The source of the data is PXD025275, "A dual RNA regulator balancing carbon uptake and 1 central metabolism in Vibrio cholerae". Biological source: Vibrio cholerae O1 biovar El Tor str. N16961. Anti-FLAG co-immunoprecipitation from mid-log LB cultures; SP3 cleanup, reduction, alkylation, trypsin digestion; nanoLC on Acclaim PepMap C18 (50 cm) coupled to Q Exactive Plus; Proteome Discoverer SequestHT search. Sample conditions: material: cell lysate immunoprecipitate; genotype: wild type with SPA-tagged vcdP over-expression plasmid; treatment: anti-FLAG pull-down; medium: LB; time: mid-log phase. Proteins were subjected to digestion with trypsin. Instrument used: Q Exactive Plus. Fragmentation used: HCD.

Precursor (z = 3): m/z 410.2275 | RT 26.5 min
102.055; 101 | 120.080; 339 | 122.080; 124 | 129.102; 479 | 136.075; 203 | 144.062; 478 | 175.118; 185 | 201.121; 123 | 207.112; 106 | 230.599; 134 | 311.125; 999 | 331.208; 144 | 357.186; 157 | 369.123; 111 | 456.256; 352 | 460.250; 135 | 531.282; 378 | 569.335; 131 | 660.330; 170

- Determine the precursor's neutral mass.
  By the relation M = (m/z − 1.00728) × 3, M is 1227.661 Da.

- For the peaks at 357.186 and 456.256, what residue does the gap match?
  Observed difference: 99.070. Matching residue: valine (V). Residue mass: 99.068.

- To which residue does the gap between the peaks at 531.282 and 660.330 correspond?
  The spacing of 129.048 matches glutamate (E), whose residue mass is 129.043.

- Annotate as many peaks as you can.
  imm. E 102.055, y1 175.118, y3 331.208, b3 357.186, b4 456.256, y4 460.250, y5 531.282, b5 569.335, y6 660.330

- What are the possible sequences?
  1) RAEVLEAEGVR (confidence 0.99)

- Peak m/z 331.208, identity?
  The annotation at m/z 331.208 is y3, which stands for the last 3 residues (GVR), charge 1+.

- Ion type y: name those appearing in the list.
  y1, y3, y4, y5 and y6.